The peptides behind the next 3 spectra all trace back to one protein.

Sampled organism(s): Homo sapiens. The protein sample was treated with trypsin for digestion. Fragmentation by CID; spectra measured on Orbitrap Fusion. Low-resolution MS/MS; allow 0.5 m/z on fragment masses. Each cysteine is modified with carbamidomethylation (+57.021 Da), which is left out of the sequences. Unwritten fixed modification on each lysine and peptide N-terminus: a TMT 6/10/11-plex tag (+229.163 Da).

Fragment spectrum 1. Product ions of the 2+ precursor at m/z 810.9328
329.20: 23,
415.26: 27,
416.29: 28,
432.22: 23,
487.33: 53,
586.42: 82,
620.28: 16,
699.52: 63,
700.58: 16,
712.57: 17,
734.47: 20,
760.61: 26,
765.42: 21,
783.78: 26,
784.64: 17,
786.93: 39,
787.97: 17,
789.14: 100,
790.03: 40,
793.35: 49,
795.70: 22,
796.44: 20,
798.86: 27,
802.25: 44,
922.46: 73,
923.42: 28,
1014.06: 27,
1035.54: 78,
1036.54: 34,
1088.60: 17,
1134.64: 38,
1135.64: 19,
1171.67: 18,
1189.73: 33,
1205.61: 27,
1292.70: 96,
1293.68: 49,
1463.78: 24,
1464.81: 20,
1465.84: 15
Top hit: VSAVISTNSTPCR
Certainty: secure
Fragment assignments:
m/z 432.22: y3
m/z 620.28: y5
m/z 734.47: y6
m/z 922.46: y8
m/z 1035.54: y9
m/z 1134.64: y10
m/z 1205.61: y11
m/z 1292.70: y12
m/z 329.20: b1
m/z 416.29: b2
m/z 487.33: b3
m/z 586.42: b4
m/z 699.52: b5
m/z 1088.60: b9
m/z 1189.73: b10
m/z 415.26: y3-17
m/z 1171.67: b10-18
m/z 802.25: parent-18(2+)
m/z 700.58: b5 iso1
m/z 923.42: y8 iso1
m/z 1036.54: y9 iso1
m/z 1135.64: y10 iso1
m/z 1293.68: y12 iso1

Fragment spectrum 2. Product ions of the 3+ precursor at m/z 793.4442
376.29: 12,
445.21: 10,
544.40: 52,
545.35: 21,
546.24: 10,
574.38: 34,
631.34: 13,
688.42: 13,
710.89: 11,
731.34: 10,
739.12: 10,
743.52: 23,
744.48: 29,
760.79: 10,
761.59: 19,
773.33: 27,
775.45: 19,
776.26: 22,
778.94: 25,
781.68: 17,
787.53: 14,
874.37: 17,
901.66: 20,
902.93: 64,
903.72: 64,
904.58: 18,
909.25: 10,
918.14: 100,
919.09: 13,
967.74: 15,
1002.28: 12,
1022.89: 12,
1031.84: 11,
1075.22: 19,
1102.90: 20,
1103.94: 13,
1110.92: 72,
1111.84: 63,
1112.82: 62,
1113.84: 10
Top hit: SQEGPSSTSGTTQKPAK
Certainty: secure
Fragment assignments:
m/z 376.29: y1
m/z 544.40: y3
m/z 901.66: y4
m/z 739.12: y10(2+)
m/z 902.93: y14(2+)
m/z 967.74: y15(2+)
m/z 1031.84: y16(2+)
m/z 445.21: b2
m/z 631.34: b4
m/z 918.14: b14(2+)
m/z 1002.28: b16(2+)
m/z 909.25: b14-18(2+)
m/z 574.38: b3 or b10(2+)
m/z 688.42: y9(2+) or y16(3+)
m/z 545.35: y3 iso1

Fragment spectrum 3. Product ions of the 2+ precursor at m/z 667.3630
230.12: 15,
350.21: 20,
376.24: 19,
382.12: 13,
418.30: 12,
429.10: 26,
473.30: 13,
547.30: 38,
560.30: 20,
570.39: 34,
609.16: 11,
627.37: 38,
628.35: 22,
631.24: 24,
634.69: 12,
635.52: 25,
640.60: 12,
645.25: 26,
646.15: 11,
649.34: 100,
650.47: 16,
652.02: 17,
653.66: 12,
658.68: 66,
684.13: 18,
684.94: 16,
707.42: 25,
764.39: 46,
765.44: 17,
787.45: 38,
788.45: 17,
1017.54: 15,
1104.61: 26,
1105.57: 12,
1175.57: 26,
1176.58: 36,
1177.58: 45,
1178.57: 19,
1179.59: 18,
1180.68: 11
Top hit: STECGPPK
Certainty: secure
Fragment assignments:
m/z 376.24: y1
m/z 473.30: y2
m/z 570.39: y3
m/z 627.37: y4
m/z 787.45: y5
m/z 1017.54: y7
m/z 418.30: b2
m/z 547.30: b3
m/z 707.42: b4
m/z 764.39: b5
m/z 658.68: parent-18(2+)
m/z 765.44: b5 iso1
m/z 788.45: y5 iso1

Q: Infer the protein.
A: Rho GTPase-activating protein 31 (ARHGAP31, Q2M1Z3).

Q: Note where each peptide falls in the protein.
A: VSAVISTNSTPCR (498-510), STECGPPK (1092-1099), SQEGPSSTSGTTQKPAK (1232-1248).

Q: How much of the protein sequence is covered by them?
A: The sequence coverage is 38 of 1444 residues, equal to 3%.